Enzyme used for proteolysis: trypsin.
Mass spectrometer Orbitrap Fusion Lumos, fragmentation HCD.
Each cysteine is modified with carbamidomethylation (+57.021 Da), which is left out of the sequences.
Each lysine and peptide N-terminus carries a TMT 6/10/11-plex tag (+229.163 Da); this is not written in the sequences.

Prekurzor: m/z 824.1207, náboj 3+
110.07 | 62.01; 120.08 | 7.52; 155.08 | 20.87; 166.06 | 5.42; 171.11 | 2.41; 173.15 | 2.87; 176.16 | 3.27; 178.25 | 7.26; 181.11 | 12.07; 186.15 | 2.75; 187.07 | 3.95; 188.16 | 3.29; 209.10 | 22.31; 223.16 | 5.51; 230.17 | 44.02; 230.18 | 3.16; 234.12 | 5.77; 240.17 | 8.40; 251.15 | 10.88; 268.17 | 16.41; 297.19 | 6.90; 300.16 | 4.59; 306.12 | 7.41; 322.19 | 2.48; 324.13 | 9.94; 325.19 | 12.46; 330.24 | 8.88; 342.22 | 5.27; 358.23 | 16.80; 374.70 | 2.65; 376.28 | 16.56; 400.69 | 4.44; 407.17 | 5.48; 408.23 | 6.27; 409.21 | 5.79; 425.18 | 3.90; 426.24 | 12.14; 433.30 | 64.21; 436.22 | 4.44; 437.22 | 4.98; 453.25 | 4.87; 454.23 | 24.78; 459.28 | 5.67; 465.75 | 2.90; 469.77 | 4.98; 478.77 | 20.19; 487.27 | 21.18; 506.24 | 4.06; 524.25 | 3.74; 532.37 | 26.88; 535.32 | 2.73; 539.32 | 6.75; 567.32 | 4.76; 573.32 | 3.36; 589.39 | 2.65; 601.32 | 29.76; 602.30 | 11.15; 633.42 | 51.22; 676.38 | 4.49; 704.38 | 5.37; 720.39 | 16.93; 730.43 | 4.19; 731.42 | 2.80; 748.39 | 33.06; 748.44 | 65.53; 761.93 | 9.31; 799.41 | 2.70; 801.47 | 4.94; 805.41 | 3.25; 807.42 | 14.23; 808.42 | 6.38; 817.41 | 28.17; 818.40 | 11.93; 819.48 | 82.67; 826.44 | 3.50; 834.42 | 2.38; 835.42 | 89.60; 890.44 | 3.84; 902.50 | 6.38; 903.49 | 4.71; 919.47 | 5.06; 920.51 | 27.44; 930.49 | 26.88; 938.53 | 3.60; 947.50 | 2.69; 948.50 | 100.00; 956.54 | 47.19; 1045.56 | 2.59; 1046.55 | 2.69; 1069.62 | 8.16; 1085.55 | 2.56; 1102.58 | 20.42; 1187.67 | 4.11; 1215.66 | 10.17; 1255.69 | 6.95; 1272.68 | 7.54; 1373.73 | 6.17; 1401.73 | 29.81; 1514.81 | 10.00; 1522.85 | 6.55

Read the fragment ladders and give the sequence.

For the precursor at m/z 824.1207 in charge state 3+, the neutral mass is 2469.340 Da.

y ladder, starting at 19.018 for water plus a proton, read from the C-terminus:
y1 376.28: +357.26 = K(+229.16)
y2 433.30: +57.02 = G
y3 532.37: +99.07 = V
y4 633.42: +101.05 = T
y5 748.44: +115.02 = D
y6 819.48: +71.04 = A
y7 956.54: +137.06 = H
y8 1069.62: +113.08 = L/I
y ion 1255.69: +186.07 = a gap that may be W, or A + D, or E + G (this step gives no order)
y ion 1522.85: +267.16 = an open gap
Gap between the last y ion and the whole peptide (MH+): 947.50 = an open gap

b ions read from the N-terminal end; the starting point is a proton (1.007):
b1 358.23: +357.22 = Q with the terminal +229.16
b2 487.27: +129.04 = E
b3 601.32: +114.05 = N
b4 748.39: +147.07 = F
b5 835.42: +87.03 = S
b6 948.50: +113.08 = L/I
b7 1045.56: +97.06 = P
b8 1102.58: +57.02 = G
b9 1215.66: +113.08 = L/I
b10 1272.68: +57.02 = G
b11 1401.73: +129.05 = maybe E
b12 1514.81: +113.08 = L/I

Putting the steps together: QENFSLPGLG[129.05 Da]LHADTVGK. This is not a full sequence. Leu and Ile weigh the same, so both are written L.

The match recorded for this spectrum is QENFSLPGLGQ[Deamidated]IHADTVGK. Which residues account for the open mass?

Q[Deamidated] accounts for the 129.05 gap (calc. 129.043).
Total: 2469.327 Da calculated, 2469.340 Da from the precursor.

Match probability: 99%
Annotation: 110.07 imm H, 120.08 imm F, 155.08 internal PG, 171.11 internal GL, 181.11 internal HA-CO, 187.07 internal GQ[Deamidated], 209.10 internal HA, 223.16 internal IH-CO, 230.17 intact tag, 251.15 internal IH, 268.17 internal LPG, 300.16 internal LGQ[Deamidated], 322.19 internal IHA, 324.13 internal HAD, 325.19 internal PGLG, 330.24 a1, 358.23 b1, 376.28 y1, 425.18 internal HADT, 433.30 y2, 437.22 internal GQ[Deamidated]IH, 454.23 internal PGLGQ[Deamidated], 459.28 a2, 469.77 y7-H2O^2, 478.77 y7^2, 487.27 b2, 532.37 y3, 535.32 y8^2, 567.32 internal PGLGQ[Deamidated]I, 573.32 a3, 601.32 b3, 633.42 y4, 676.38 y11-NH3^2, 720.39 a4, 730.43 y5-H2O, 731.42 y5-NH3, 748.39 b4, 748.44 y5, 761.93 y13^2, 801.47 y6-H2O, 807.42 a5, 817.41 b5-H2O, 818.40 b5-NH3, 819.48 y6, 826.44 b13^2, 835.42 b5, 919.47 b15^2, 920.51 a6, 930.49 b6-H2O, 938.53 y7-H2O, 948.50 b6, 956.54 y7, 1045.56 b7, 1069.62 y8, 1085.55 b8-NH3, 1102.58 b8, 1187.67 a9, 1215.66 b9, 1255.69 y10, 1272.68 b10, 1373.73 a11, 1401.73 b11, 1514.81 b12, 1522.85 y13